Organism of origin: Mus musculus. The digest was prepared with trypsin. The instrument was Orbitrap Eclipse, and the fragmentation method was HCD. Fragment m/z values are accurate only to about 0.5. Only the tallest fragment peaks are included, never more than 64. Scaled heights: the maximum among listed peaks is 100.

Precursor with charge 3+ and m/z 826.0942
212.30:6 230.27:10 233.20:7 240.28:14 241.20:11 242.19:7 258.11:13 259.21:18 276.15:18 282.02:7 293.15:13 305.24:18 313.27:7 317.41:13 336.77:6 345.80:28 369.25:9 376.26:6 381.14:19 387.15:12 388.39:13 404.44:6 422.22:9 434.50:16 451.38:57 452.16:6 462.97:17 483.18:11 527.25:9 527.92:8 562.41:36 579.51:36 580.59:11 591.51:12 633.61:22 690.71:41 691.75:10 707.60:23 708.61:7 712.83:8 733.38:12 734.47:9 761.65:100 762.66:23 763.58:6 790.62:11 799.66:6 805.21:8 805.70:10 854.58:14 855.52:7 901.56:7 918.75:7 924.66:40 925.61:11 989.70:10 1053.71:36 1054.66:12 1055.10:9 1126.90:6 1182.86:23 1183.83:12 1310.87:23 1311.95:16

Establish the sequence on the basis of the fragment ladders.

The precursor sits at m/z 826.0942 with charge 3+, so the neutral mass is 2475.261 Da.

y ladder as read from the C-terminus, with water plus a proton (19.018) as the base:
y1 451.38: +432.36 = K(+304.21)
y2 579.51: +128.13 = Q
y3 707.60: +128.09 = Q
y4 854.58: +146.98 = a mass that would fit F, or M(+15.99)
Mass difference, last y ion to MH+: 1621.69 = a gap (residues unknown)

b series, N-terminal residue first, counted from a proton (1.007):
b2 562.41: +561.40 = a gap that could be A + W, or C(+57.02) + P, or E + Q, or R + T, after taking off the terminal +304.21
b3 633.61: +71.20 = A
b4 690.71: +57.10 = G
b5 761.65: +70.94 = A
b6 924.66: +163.01 = Y
b8 1182.86: +258.20 = a mass that would fit E + E
b9 1310.87: +128.01 = Q

The complement of y 854.58 lies 311.83 from b 1310.87: a mass that would fit R + R

Partial sequence: (561.40 Da)AGAY(258.20 Da)Q(311.83 Da)(146.98 Da)QQK[TMTpro].

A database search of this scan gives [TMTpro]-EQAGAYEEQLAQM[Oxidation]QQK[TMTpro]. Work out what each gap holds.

[TMTpro]-EQ weighs 561.308, for the gap of 561.40.
EE weighs 258.085, for the gap of 258.20.
LAQ weighs 312.180, for the gap of 311.83.
M[Oxidation] weighs 147.035, for the gap of 146.98.
Total: 2475.256 Da calculated, 2475.261 Da from the precursor.

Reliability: 0.99
What each peak is: [(451.38, "y1+"), (579.51, "y2+"), (707.60, "y3+"), (854.58, "y4+"), (562.41, "b2+"), (633.61, "b3+"), (690.71, "b4+"), (761.65, "b5+"), (924.66, "b6+"), (1182.86, "b8+"), (1310.87, "b9+"), (434.50, "b1+ or y1-NH3+"), (712.83, "y9++ or b10++"), (1053.71, "y6+ or b7+"), (580.59, "y2+ M+1"), (691.75, "b4+ M+1"), (708.61, "y3+ M+1"), (762.66, "b5+ M+1"), (855.52, "y4+ M+1"), (925.61, "b6+ M+1"), (1183.83, "b8+ M+1"), (1311.95, "b9+ M+1")]